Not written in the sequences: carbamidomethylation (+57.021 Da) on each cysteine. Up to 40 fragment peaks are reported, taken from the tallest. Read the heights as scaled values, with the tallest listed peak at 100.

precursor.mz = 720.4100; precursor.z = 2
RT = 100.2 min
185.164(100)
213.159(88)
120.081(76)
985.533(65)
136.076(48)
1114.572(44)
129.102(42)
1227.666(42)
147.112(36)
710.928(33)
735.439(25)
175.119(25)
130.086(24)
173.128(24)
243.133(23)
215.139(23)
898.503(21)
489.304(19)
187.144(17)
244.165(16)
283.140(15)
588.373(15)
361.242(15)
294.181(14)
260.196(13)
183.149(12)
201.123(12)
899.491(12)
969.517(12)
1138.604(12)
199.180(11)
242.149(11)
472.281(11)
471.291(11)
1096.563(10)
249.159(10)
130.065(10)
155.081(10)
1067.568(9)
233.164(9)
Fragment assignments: {"120.081": "immonium F", "129.102": "y1-H2O", "130.086": "y1-NH3", "136.076": "immonium Y", "147.112": "y1", "185.164": "a2", "187.144": "internal-TL-CO", "213.159": "b2", "215.139": "internal-TL", "243.133": "internal-IQ[+0.9840]", "260.196": "y2", "361.242": "y3", "471.291": "y4-H2O", "472.281": "y4-NH3", "489.304": "y4", "588.373": "y5", "735.439": "y6", "898.503": "y7", "985.533": "y8", "1096.563": "y9-H2O", "1114.572": "y9", "1227.666": "y10"}
Call: LVIQ[+0.9840]SYFVQTLK
Confidence in the match: 99%
Also possible: nothing close
Calculated mass: 1438.8072 Da; Precursor mass error: -1.2 ppm; Intensity explained: 75%; Neutral mass: 1438.805 Da; Order taken from the database: L1-V2

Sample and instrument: Sample: Homo sapiens. Sample details: run type: fraction series; strain: HEK293; material: cells; dose: 1 mg peptide; fraction: 06. The protein sample was treated with trypsin for digestion. Fragment ions were generated by HCD.